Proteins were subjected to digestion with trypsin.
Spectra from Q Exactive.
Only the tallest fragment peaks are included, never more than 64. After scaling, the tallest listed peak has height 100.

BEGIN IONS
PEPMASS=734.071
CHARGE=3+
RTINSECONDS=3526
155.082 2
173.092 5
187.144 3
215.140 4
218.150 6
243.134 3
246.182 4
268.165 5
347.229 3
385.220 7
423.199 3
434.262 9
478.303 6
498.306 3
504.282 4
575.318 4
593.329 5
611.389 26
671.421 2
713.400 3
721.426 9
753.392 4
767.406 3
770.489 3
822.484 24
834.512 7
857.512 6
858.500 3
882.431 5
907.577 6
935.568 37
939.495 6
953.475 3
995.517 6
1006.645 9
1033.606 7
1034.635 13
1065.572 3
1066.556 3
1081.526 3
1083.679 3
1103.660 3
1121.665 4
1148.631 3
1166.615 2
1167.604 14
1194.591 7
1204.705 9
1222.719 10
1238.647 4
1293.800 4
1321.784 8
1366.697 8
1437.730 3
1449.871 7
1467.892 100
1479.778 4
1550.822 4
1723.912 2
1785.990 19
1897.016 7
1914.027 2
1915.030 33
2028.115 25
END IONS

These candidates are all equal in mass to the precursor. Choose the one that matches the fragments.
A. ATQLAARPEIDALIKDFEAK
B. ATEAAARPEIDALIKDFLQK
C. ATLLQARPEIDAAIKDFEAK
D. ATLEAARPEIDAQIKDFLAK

D
The number of matched b and y ions is 5 for A, 3 for B, 4 for C and 17 for D.

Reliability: 0.99
Fragment matches:
mz,ion
1915.030,y17
2028.115,y18
1785.990,y16
1167.604,b11
721.426,y6
1366.697,b13
1897.016,y17-H2O
1033.606,y9
834.512,y7
478.303,y4
218.150,y2
939.495,b9
593.329,y5
173.092,b2
268.165,b3-H2O
575.318,y5-H2O
1479.778,b14
1238.647,b12
504.282,internal IKDF
713.400,b7
1148.631,y10
155.082,b2-H2O
Probably mixed in: RLDLIPNLVSTVK (2+), giving y2 246.182, y3 347.229, b3 385.220, y4 434.262, b4 498.306, b5 611.389, b7 822.484, y8 857.512, b8 935.568, b9 1034.635, y10 1083.679, b10 1121.665, b11 1222.719, b12 1321.784